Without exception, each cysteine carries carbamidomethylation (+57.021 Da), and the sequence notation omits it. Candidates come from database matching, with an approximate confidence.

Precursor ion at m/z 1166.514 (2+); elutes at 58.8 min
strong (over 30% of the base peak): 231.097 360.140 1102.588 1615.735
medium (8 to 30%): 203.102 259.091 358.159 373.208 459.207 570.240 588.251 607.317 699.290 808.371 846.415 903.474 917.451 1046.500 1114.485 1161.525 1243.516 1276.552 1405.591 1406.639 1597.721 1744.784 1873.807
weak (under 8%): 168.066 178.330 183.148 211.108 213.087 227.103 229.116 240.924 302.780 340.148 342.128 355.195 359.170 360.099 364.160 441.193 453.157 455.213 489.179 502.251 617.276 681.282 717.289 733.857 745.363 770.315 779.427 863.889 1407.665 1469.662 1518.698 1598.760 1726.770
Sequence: TEEVEEPIEDDEATKDEPEK
Chance of being right: 0.99
Modifications: none
Share of listed intensity explained: 74%
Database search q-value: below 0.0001
Residues the ladder does not order: T1-E2, P18-K20
Fragment matches:
203.10 a2
211.11 internal EV-H2O
213.09 b2-H2O
227.10 internal EP
229.12 internal EV
231.10 b2
259.09 internal EE
340.15 internal EEV-H2O
342.13 b3-H2O
355.20 y3-H2O
358.16 internal EEV
360.14 b3
373.21 y3
441.19 b4-H2O
455.21 internal VEEP
459.21 b4
502.25 y4
570.24 b5-H2O
588.25 b5
617.28 y5
699.29 b6-H2O
717.29 b6
745.36 y6
808.37 y14(2+)
846.42 y7
863.89 y15-H2O(2+)
917.45 y8
1046.50 y9
1161.53 y10
1276.55 y11
1405.59 y12
1518.70 y13
1597.72 y14-H2O
1615.74 y14
1726.77 y15-H2O
1744.78 y15
1873.81 y16

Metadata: The biological material was derived from Mytilus edulis. Sample details: material: digestive gland mitochondria; extract: phosphoprotein enrichment; treatment: hypoxia-reoxygenation (10 min anoxia, 15 min reoxygenation). Enzyme used for proteolysis: trypsin. Instrument used: Q Exactive.